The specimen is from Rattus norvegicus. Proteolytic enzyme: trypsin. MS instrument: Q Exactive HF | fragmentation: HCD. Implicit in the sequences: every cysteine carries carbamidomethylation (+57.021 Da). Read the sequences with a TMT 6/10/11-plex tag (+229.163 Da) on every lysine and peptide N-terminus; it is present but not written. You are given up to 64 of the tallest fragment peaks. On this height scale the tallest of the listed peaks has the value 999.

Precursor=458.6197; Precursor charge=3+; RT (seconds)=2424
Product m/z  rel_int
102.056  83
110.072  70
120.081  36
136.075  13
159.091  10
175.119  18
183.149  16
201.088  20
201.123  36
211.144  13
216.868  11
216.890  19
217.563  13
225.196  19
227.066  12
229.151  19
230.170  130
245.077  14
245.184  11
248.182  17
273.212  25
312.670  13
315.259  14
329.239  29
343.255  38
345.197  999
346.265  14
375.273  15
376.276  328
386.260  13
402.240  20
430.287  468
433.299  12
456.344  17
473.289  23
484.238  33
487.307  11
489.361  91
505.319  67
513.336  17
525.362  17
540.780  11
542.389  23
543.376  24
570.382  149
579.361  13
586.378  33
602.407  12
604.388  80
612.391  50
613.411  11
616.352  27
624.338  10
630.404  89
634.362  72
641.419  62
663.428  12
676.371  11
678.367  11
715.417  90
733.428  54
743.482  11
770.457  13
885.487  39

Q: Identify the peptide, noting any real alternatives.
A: VQLAEDLK (99%)

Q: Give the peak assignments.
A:
mz,ion
376.276,y1+
570.382,b3+
230.170,cleaved tag
489.361,y2+
715.417,y4-H2O+
102.056,Imm-E
604.388,y3+
641.419,b4+
733.428,y4+
885.487,b6+
586.378,y3-H2O+
329.239,b1+
542.389,a3+
770.457,b5+
245.184,y2++

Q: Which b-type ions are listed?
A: b1, b3, b4, b5 and b6.

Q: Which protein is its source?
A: Dynamin-like GTPase OPA1, mitochondrial (Opa1, Q2TA68), residues 933 to 940.

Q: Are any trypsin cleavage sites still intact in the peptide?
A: No site was missed.